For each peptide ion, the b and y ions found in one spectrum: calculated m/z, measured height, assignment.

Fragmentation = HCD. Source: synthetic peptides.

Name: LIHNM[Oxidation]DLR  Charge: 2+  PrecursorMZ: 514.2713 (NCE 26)
[
1) 175.119 : 4 = y1+
2) 227.175 : 4 = b2+
3) 288.203 : 13 = y2+
4) 364.234 : 12 = b3+
5) 401.187 : 100 = y6++
6) 457.729 : 16 = y7++
7) 478.277 : 1 = b4+
8) 550.265 : 2 = y4+
9) 664.308 : 19 = y5+
10) 740.340 : 6 = b6+
11) 801.367 : 20 = y6+
12) 914.451 : 2 = y7+
]

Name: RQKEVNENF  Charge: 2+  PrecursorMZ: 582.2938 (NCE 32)
[
1) 166.086 : 46 = y1+
2) 280.129 : 50 = y2+
3) 285.167 : 35 = b2+
4) 378.212 : 24 = b6++
5) 413.262 : 23 = b3+
6) 442.733 : 65 = b7++
7) 499.754 : 89 = b8++
8) 542.305 : 50 = b4+
9) 641.373 : 64 = b5+
10) 755.416 : 73 = b6+
11) 884.458 : 100 = b7+
12) 998.501 : 20 = b8+
]

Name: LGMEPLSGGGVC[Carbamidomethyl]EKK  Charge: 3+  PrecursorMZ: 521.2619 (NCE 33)
[
1) 147.113 : 13 = y1+
2) 171.113 : 14 = b2+
3) 275.208 : 14 = y2+
4) 302.153 : 6 = b3+
5) 389.200 : 2 = y7++
6) 404.250 : 4 = y3+
7) 417.711 : 7 = y8++
8) 431.196 : 8 = b4+
9) 461.227 : 21 = y9++
10) 517.769 : 10 = y10++
11) 528.249 : 8 = b5+
12) 564.281 : 18 = y4+
13) 566.295 : 100 = y11++
14) 630.816 : 7 = y12++
15) 641.333 : 2 = b6+
16) 663.349 : 2 = y5+
17) 696.336 : 2 = y13++
18) 720.371 : 7 = y6+
19) 724.847 : 14 = y14++
20) 777.392 : 13 = y7+
21) 834.414 : 36 = y8+
22) 921.446 : 81 = y9+
23) 1034.530 : 17 = y10+
24) 1131.583 : 30 = y11+
]

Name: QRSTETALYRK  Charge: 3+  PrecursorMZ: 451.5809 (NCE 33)
[
1) 147.113 : 7 = y1+
2) 233.642 : 3 = y3++
3) 285.167 : 5 = b2+
4) 290.184 : 21 = y4++
5) 301.648 : 5 = b5++
6) 303.214 : 7 = y2+
7) 325.703 : 11 = y5++
8) 352.172 : 6 = b6++
9) 372.199 : 4 = b3+
10) 376.227 : 6 = y6++
11) 387.691 : 2 = b7++
12) 466.277 : 84 = y3+
13) 473.247 : 28 = b4+
14) 579.361 : 100 = y4+
15) 602.289 : 73 = b5+
16) 603.815 : 4 = b10++
17) 650.398 : 64 = y5+
18) 703.337 : 26 = b6+
19) 751.446 : 31 = y6+
20) 774.374 : 26 = b7+
21) 880.489 : 3 = y7+
22) 887.458 : 2 = b8+
]

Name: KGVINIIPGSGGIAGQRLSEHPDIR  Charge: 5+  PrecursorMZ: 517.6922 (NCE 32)
[
1) 175.119 : 47 = y1+
2) 186.124 : 2 = b2+
3) 250.645 : 7 = y4++
4) 285.192 : 4 = b3+
5) 288.203 : 100 = y2+
6) 398.276 : 7 = b4+
7) 403.230 : 7 = y3+
8) 460.244 : 3 = y12+++
9) 497.939 : 4 = y13+++
10) 500.283 : 19 = y4+
11) 535.953 : 4 = y15+++
12) 561.804 : 3 = y9++
13) 564.964 : 8 = y16+++
14) 583.971 : 7 = y17+++
15) 616.322 : 69 = y18+++
16) 625.403 : 96 = b6+
17) 625.834 : 6 = y10++
18) 637.342 : 7 = y5+
19) 654.344 : 16 = y11++
20) 689.863 : 26 = y12++
21) 738.487 : 10 = b7+
22) 746.405 : 6 = y13++
23) 774.916 : 9 = y14++
24) 803.426 : 14 = y15++
25) 846.942 : 22 = y16++
26) 875.453 : 34 = y17++
]

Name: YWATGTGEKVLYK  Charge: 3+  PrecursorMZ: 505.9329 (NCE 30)
[
1) 147.113 : 24 = y1+
2) 310.176 : 15 = y2+
3) 350.150 : 23 = b2+
4) 423.260 : 6 = y3+
5) 469.271 : 7 = y8++
6) 497.782 : 24 = y9++
7) 522.329 : 3 = y4+
8) 548.306 : 34 = y10++
9) 583.824 : 100 = y11++
10) 676.864 : 29 = y12++
11) 836.488 : 9 = y7+
12) 937.535 : 6 = y8+
13) 994.557 : 14 = y9+
14) 1095.604 : 5 = y10+
]

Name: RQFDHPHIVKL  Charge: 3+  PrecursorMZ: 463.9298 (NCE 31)
[
1) 132.102 : 36 = y1+
2) 260.197 : 19 = y2+
3) 305.208 : 5 = y5++
4) 342.664 : 13 = b5++
5) 353.734 : 22 = y6++
6) 359.265 : 4 = y3+
7) 459.720 : 100 = b7++
8) 472.349 : 5 = y4+
9) 516.262 : 49 = b8++
10) 547.262 : 88 = b4+
11) 565.796 : 19 = b9++
12) 609.408 : 8 = y5+
13) 684.321 : 83 = b5+
14) 918.433 : 7 = b7+
]